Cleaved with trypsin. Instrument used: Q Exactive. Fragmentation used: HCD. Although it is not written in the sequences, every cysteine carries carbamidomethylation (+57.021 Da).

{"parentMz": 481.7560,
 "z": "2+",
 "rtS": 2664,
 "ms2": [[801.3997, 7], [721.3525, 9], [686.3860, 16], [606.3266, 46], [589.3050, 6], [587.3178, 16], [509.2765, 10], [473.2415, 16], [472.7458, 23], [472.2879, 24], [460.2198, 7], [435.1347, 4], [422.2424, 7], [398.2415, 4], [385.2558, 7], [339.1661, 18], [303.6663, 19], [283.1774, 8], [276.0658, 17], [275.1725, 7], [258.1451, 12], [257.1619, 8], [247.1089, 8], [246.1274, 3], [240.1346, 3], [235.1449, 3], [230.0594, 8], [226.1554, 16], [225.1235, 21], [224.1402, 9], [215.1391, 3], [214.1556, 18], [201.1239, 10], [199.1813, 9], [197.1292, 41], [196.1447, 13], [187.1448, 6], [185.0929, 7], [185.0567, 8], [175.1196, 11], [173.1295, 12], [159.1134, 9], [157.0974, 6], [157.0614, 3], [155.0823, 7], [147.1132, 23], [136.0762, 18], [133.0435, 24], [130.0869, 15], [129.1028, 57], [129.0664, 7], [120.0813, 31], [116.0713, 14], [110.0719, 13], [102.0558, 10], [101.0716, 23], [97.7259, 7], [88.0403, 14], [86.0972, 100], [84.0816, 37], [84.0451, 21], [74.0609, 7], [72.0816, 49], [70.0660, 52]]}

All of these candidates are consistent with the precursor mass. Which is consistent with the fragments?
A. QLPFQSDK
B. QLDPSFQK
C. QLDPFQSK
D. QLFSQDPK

Candidate B. Tally of matched b and y ions: 2 for A, 7 for B, 5 for C and 2 for D.

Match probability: 99%
Peaks accounted for:
- immonium P, 70.0660
- immonium Q-NH3, 84.0451
- immonium K-NH3, 84.0816
- immonium L/I, 86.0972
- immonium D, 88.0403
- a1, 101.0716
- immonium F, 120.0813
- y1-H2O, 129.1028
- y1-NH3, 130.0869
- y1, 147.1132
- internal PS-CO, 157.0974
- internal PS, 185.0929
- a2, 214.1556
- b2-H2O, 224.1402
- b2-NH3, 225.1235
- y2-H2O, 257.1619
- y2-NH3, 258.1451
- y2, 275.1725
- y5²⁺, 303.6663
- b3-H2O, 339.1661
- y3, 422.2424
- internal PSFQ, 460.2198
- precursor-H2O²⁺, 472.7458
- precursor-NH3²⁺, 473.2415
- y4, 509.2765
- y5-NH3, 589.3050
- y5, 606.3266
- y6, 721.3525